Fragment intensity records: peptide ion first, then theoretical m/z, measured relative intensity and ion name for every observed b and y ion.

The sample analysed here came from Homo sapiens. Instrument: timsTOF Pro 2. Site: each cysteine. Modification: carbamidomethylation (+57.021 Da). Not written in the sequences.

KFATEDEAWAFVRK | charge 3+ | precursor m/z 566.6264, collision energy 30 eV
303.214   596 y2
402.282   749 y3
403.737   403 y6(2+)
439.256   795 y7(2+)
446.706   647 b8(2+)
503.777   897 y8(2+)
549.351   284 y4
561.291   755 y9(2+)
577.298   380 b5
620.388   687 y5
625.812   579 y10(2+)
676.336   647 y11(2+)
776.383   999 b13(2+)
785.388   114 y13(2+)
806.467   426 y6
821.368   403 b7
877.504   471 y7
892.405   307 b8
1006.547   426 y8
1121.574   443 y9
1149.521   403 b10

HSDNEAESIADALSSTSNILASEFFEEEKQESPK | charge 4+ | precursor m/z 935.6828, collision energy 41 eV
244.166   624 y2
435.665   749 b8(2+)
454.168   666 b4
492.207   672 b9(2+)
527.725   654 b10(2+)
583.211   571 b5
585.239   708 b11(2+)
588.299   440 y5
620.757   999 b12(2+)
625.799   54 y10(2+)
654.248   369 b6
677.299   250 b13(2+)
720.815   155 b14(2+)
783.290   577 b7
807.370   868 y13(2+)
845.436   505 y7
870.322   470 b8
899.431   577 y15(2+)
971.935   684 b19(2+)
974.479   446 y8
983.406   422 b9
1012.994   541 y17(2+)
1028.477   416 b20(2+)
1054.444   315 b10
1056.510   458 y18(2+)
1063.995   839 b21(2+)
1103.521   190 y9
1150.550   939 y20(2+)
1169.471   59 b11
1194.066   535 y21(2+)
1240.508   547 b12
1250.590   387 y10
1250.608   351 y22(2+)
1343.640   541 y24(2+)
1353.592   274 b13
1379.159   339 y25(2+)

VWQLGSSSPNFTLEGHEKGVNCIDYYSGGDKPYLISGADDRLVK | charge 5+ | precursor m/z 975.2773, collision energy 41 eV
414.214   436 b3
527.298   651 b4
584.319   333 b5
816.457   289 y7
845.415   250 b8
946.000   343 y18(2+)
960.511   426 y9
1077.534   999 b20(2+)
1223.118   343 y22(2+)
1410.158   171 b25(2+)